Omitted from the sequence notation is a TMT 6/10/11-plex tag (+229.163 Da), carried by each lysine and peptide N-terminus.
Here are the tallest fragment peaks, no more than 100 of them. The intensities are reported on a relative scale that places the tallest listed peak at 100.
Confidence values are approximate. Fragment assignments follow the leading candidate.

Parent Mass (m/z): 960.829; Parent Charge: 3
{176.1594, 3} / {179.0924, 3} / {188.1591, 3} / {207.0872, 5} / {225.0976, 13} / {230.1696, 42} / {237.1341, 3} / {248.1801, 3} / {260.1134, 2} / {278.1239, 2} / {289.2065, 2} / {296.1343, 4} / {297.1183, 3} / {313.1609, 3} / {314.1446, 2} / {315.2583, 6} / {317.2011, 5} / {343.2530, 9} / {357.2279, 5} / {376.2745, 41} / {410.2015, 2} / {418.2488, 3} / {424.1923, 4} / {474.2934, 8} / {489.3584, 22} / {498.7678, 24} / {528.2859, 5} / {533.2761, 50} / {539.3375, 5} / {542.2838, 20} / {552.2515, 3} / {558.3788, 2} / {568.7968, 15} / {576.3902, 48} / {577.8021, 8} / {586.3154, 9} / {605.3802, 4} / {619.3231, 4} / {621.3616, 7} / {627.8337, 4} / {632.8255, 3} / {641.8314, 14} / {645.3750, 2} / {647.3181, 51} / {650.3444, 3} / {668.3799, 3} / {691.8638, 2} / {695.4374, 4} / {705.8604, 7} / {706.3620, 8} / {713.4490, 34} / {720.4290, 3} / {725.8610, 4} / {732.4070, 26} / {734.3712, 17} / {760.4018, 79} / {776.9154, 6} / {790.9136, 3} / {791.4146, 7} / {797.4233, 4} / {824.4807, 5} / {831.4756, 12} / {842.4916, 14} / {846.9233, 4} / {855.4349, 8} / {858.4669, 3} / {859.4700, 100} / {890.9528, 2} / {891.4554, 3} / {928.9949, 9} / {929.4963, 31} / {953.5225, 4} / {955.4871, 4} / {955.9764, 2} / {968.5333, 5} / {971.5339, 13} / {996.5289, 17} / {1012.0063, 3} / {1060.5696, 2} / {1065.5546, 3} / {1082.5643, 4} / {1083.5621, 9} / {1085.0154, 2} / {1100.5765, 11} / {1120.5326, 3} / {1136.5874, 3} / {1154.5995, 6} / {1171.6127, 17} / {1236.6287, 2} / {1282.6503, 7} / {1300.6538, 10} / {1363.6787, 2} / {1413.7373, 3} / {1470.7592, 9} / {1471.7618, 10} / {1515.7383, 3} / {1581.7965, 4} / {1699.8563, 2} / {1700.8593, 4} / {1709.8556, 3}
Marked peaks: 376.27 y1 +K; 489.36 y2 +L; 576.39 y3 +S; 713.45 y4 +H; 357.23 y4^2; 842.49 y5 +E; 971.53 y6 +E; 1100.58 y7 +E; 1171.61 y8 +A; 586.32 y8^2; 1300.65 y9 +E; 1413.74 y10 +L; 1470.76 y11 +G; 317.20 b1 +S; 418.25 b2 +T; 533.28 b3 +D; 647.32 b4 +N; 760.40 b5 +L; 859.47 b6 +V; 996.53 b7 +H; 498.77 b7^2; 1083.56 b8 +S; 542.28 b8^2; 1154.60 b9 +A; 577.80 b9^2; 1282.65 b10 +Q; 641.83 b10^2; 705.86 b11^2 +Q; 734.37 b12^2 +G; 790.91 b13^2 +L; 1709.86 b14 +E; 855.43 b14^2; 890.95 b15^2 +A; 558.38 y3-18; 695.44 y4-18; 824.48 y5-18; 953.52 y6-18; 1082.56 y7-18; 1581.80 y12-17; 1065.55 b8-18; 1136.59 b9-18; 568.80 b9-18^2; 632.83 b10-18^2; 725.86 b12-17^2; 846.92 b14-17^2; 289.21 a1; 619.32 a4; 732.41 a5; 831.48 a6; 968.53 a7; 207.09 internal HS-18; 225.10 internal HS; 237.13 internal VH; 278.12 internal HSA-18; 296.13 internal HSA; 314.14 internal QQG; 424.19 internal HSAQ; 230.17 cleaved tag; 706.36 b11^2+i; 891.46 b15^2+i; 1471.76 y11+i
Rank 1: STDNLVHSAQQGLEAEEEHSLK 99%
Formula: C116[13C]8H200N32[15N]2O44
Calculated mass: 2879.4667 Da
Bonds covered: 21 of 21
Taxon: Drosophila melanogaster

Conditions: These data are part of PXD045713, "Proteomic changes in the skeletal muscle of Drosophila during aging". Sample source (organism): Drosophila melanogaster. Sample conditions: run type: fraction series; strain: w1118; material: thorax (skeletal muscle), male; mixed conditions: age 1 week and 8 weeks; fraction: 3. The digesting enzyme was trypsin. MS instrument: Orbitrap Fusion | fragmentation: HCD.